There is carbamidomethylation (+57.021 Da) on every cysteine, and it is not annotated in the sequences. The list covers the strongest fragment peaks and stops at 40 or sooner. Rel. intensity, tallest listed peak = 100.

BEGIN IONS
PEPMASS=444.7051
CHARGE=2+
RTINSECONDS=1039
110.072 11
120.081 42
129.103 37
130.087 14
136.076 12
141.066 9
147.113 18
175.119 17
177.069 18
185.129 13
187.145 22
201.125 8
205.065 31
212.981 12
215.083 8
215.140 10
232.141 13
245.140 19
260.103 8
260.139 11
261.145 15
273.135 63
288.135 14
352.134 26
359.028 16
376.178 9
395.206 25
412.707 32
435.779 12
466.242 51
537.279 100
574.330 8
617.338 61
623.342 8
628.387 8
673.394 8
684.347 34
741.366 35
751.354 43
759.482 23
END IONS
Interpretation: M(+15.99)GFAAYGR (confident, 99%)
Modified residues: oxidation on M1
Molecular formula: C39H57N11O11S
Theoretical neutral mass: 887.3960 Da
Mass error: -0.4 ppm
Bonds covered: 7 of 7
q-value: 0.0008
Annotation:
120.081 → imm F
136.076 → imm Y
141.066 → b2-CH4SO
175.119 → y1
177.069 → a2
205.065 → b2
232.141 → y2
288.135 → b3-CH4SO
352.134 → b3
395.206 → y3
412.707 → precursor-CH4SO++
466.242 → y4
537.279 → y5
684.347 → y6
741.366 → y7

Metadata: The sample analysed here came from Danio rerio. Experimental condition: material: gastrointestinal tract. Protease: trypsin. For these measurements the instrument was Q Exactive HF and fragmentation was done by HCD.